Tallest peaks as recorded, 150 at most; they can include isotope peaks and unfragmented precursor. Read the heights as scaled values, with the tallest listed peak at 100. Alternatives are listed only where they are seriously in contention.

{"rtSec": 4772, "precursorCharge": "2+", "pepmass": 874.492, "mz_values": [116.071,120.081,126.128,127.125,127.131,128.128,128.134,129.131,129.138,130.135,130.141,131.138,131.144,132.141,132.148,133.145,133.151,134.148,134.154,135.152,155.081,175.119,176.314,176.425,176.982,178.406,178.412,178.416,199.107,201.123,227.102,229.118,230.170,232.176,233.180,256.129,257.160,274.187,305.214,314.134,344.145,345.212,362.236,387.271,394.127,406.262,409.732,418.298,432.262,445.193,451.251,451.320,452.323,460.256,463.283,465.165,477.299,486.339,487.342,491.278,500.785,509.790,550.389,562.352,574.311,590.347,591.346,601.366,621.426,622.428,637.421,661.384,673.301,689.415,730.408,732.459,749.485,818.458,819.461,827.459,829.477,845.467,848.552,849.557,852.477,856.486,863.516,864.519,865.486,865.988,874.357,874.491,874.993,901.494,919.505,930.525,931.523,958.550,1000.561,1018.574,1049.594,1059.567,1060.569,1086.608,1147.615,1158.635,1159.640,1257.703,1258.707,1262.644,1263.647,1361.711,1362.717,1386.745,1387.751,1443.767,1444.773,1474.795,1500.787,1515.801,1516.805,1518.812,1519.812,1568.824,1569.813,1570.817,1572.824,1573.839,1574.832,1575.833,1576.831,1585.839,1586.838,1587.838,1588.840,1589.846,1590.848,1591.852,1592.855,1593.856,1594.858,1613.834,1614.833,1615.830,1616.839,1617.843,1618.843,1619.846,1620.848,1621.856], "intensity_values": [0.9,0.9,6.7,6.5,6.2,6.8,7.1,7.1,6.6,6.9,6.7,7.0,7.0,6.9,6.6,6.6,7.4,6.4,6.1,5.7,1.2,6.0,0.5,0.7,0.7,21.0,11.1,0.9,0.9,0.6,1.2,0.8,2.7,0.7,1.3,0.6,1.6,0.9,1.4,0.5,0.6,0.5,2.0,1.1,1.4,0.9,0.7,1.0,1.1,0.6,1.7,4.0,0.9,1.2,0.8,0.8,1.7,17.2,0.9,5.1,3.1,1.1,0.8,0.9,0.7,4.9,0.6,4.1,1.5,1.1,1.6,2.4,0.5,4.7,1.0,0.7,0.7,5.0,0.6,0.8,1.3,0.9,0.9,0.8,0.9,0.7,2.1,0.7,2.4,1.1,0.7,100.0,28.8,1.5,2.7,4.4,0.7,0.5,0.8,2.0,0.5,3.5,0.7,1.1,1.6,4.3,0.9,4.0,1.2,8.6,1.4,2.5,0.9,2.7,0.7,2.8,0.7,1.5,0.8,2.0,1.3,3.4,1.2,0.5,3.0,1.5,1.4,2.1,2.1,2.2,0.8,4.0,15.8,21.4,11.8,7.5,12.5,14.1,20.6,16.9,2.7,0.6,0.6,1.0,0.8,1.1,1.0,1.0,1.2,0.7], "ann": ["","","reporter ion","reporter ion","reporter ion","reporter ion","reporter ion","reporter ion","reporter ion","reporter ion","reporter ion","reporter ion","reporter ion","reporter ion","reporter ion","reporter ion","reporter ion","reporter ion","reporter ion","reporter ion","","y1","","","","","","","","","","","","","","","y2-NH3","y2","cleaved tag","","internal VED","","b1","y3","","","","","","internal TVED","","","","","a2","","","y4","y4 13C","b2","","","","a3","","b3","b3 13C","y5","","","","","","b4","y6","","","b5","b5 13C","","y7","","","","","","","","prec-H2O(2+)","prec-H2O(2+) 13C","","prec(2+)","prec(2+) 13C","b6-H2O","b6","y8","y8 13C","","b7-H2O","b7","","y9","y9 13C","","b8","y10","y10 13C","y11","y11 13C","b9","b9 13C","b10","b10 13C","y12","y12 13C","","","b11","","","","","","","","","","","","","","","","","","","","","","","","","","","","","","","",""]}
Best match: (tmtpro)-GEVVETVEDVIVR (confidence 99%)
PTMs: a TMTpro tag on the N-terminus
Elemental formula: C70[13C]7H131N17[15N]2O26
Explained intensity: 59%
Backbone bonds with an ion: 12 of 12
Taxon: Homo sapiens
Precursor neutral mass: 1746.969 Da

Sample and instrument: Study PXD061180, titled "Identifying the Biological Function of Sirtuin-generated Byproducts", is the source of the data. The sample derives from Homo sapiens. Recorded for this sample: strain: HCT116; material: cell lysate; extract: soluble fraction after 48-58 °C heat gradient; multiplexed treatments: water control, O-acetyl-ADP-ribose, ADP-ribose, nicotinamide, NAD, AMP (1 mM each). Proteins were digested with trypsin. The peptide ions were fragmented by HCD; the mass spectrometer was Orbitrap Fusion Lumos.